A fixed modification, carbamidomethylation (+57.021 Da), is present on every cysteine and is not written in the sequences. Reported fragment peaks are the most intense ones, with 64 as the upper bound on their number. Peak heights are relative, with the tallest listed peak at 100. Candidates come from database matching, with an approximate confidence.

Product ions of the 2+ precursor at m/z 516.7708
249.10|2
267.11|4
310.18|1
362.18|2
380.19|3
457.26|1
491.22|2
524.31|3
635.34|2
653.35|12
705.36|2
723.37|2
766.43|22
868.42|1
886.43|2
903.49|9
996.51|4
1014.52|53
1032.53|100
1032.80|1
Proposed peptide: EHIEK(hib)YK, 90%
PTMs: hydroxyisobutyrylation on K5
Calculated monoisotopic mass: 1031.5288 Da
Error: -1.7 ppm
Intensity explained: 75%
Bonds covered: 6 of 6
Order not shown by the fragments: none
Annotation:
mz,ion
249.10,b2-18
267.11,b2
310.18,y2
362.18,b5(2+)
380.19,b3
457.26,IEK(hib) internal
491.22,b4-18
524.31,y3
635.34,y4-18
653.35,y4
705.36,b5-18
723.37,b5
766.43,y5
868.42,b6-18
886.43,b6
903.49,y6
1032.53,precursor

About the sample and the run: The sample under study is from Mus musculus. Sample details: material: kidney. The sample was digested using trypsin. For these measurements the instrument was timsTOF Pro. Fragment peaks have been charge-reduced to 1+ wherever their charge could be determined.